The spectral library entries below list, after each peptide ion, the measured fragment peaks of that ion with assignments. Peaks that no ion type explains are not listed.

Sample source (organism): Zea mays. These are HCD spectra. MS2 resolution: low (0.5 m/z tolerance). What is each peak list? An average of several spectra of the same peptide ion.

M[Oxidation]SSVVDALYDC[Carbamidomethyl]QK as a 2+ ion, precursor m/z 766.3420
129.26=66 "y(1)-H2O"
147.14=25 "y(1)"
207.13=23 "a(2)"
217.06=21 "b(2)-H2O"
235.13=100 "b(2)"
258.13=29 "y(2)-NH3"
304.09=40 "b(3)-H2O"
322.17=24 "b(3)"
403.26=52 "b(4)-H2O"
421.34=20 "b(4)"
435.30=31 "y(3)"
550.42=38 "y(4)"
635.39=22 "b(6)"
713.51=57 "y(5)"
714.37=29 "y(5) isotope"
826.46=45 "y(6)"
827.48=25 "y(6) isotope"
897.50=52 "y(7)"
898.61=28 "y(7) isotope"
1012.59=88 "y(8)"
1013.57=68 "y(8) isotope"
1111.53=61 "y(9)"
1112.59=40 "y(9) isotope"
1210.74=24 "y(10)"
1211.71=18 "y(10) isotope"
Probability: 99%

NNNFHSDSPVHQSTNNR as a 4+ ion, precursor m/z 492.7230
175.18=12 "y(1)"
212.10=24 "b(2)-NH3"
229.07=14 "b(2)"
272.15=13 "y(2)-NH3"
289.23=12 "y(2)"
403.14=16 "y(3)"
428.95=100 "y(7)(2+)"
478.48=13 "y(8)(2+)"
504.30=19 "y(4)"
527.00=44 "y(9)(2+)"
570.38=39 "y(10)(2+)"
591.35=63 "y(5)"
592.28=28 "y(5) isotope"
671.47=31 "y(12)(2+)"
701.40=10 "y(6)-H2O"
719.47=74 "y(6)"
720.32=31 "y(6) isotope"
856.44=30 "y(7)"
857.46=19 "y(7) isotope"
Probability: 99%